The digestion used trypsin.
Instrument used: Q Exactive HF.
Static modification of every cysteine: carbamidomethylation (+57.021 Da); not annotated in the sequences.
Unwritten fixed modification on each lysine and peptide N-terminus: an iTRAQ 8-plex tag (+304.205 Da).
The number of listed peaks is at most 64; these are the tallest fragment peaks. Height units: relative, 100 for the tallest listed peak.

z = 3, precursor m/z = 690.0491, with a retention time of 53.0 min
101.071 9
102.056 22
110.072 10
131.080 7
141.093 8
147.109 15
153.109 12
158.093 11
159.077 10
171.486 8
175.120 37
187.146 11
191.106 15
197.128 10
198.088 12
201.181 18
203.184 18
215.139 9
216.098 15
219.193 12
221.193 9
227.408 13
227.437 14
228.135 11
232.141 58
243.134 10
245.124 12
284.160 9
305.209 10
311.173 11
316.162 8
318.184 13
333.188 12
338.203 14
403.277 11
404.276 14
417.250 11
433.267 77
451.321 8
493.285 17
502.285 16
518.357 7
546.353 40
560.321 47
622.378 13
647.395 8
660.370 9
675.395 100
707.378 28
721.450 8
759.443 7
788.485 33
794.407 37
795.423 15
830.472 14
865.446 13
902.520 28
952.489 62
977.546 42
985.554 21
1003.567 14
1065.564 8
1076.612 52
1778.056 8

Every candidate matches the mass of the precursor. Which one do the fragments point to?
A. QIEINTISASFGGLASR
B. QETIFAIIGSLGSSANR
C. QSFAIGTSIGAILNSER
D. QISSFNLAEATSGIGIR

A, namely QIEINTISASFGGLASR. The number of matched b and y ions is 14 for A, 2 for B, 2 for C and 3 for D.

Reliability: 99%
Explained peaks: y1+ 175.120, y3+ 333.188, y6+ 560.321, y7+ 707.378, y8+ 794.407, y9+ 865.446, y10+ 952.489, y11+ 1065.564, b1+ 433.267, b2+ 546.353, b3+ 675.395, b4+ 788.485, b5+ 902.520, b6+ 1003.567, y1-NH3+ 158.093, y2-NH3+ 245.124, y3-NH3+ 316.162, b6-H2O+ 985.554, a2+ 518.357, a3+ 647.395, int SA-CO 131.080, int SA 159.077, int TI-H2O 197.128, int NT-H2O 198.088, int TI 215.139, int NT 216.098, int IN 228.135, int IE 243.134, immonium Q 101.071, immonium E 102.056, tag ion 305.209